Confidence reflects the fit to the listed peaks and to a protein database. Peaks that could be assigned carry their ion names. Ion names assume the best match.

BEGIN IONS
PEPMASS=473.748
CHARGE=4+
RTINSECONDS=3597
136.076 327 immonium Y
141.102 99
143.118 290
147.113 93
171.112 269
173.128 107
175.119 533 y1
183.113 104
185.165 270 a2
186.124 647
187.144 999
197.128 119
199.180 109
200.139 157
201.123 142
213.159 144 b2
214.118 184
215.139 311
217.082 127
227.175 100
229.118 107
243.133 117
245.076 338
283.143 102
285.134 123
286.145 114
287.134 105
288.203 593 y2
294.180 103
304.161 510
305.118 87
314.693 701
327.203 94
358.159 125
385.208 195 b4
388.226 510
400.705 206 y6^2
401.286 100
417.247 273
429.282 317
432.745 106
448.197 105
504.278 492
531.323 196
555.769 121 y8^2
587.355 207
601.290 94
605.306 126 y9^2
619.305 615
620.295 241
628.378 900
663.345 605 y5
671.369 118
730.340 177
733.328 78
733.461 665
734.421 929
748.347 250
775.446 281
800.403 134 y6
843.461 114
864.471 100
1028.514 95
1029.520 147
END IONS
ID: LVGDLGQVYFHPYDLR
P(correct): 99%
Cleavages seen: 8 of 15
Protein match: NADH dehydrogenase [ubiquinone] 1 alpha subcomplex subunit 9, mitochondrial (PSYICH_LOCUS11014, A0A9P0GI26)
Protein positions: 96-111
Protein's organism: Psylliodes chrysocephalus
Neutral mass: 1890.963 Da
Stretches of unproven order: L1-V2, G3-D4, L5-Q7, Y9-F10, P12-D14
Another precursor seems to contribute: AKLEQTLDELEDSLER, 4+, precursor 472.99. Ions: b2 200.139, y2 304.161, y3 417.247, y4 504.278, y5 619.305, b6 671.369, y6 748.347

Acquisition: Species of origin: Psylliodes chrysocephalus. Sample details: material: whole body, adult females (pool of 4). Proteolysis: trypsin. Instrument and fragmentation method: Q Exactive, HCD.